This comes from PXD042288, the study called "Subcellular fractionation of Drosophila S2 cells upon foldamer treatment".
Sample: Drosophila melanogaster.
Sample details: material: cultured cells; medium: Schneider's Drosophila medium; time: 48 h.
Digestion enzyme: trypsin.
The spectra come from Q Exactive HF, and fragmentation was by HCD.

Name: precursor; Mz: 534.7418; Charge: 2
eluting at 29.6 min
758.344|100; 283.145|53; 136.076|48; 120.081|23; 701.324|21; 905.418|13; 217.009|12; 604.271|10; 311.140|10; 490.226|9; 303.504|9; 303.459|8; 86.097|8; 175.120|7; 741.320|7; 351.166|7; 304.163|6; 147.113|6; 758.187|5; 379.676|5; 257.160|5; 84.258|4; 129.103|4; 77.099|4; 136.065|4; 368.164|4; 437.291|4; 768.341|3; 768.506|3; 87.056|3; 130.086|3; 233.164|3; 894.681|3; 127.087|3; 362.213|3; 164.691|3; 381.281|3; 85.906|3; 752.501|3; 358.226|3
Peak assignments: {"Imm-N": 87.056, "Imm-F": 120.081, "Imm-Y": 136.076, "y_1": 175.120, "a_2": 283.145, "y_2": 304.163, "b_2": 311.140, "y_6^2": 351.166, "b_3": 368.164, "y_7^2": 379.676, "y_4": 490.226, "y_5": 604.271, "y_6": 701.324, "y_7-NH3": 741.320, "y_7": 758.344, "y_8": 905.418}
Sequences that fit:
- YFGPNGEER (99%)
Formula: C47H65N13O16
Calculated monoisotopic mass: 1067.4672 Da
Precursor mass error: +1.7 ppm
Backbone bonds with an ion: 7 of 8
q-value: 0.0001
Neutral mass: 1067.469 Da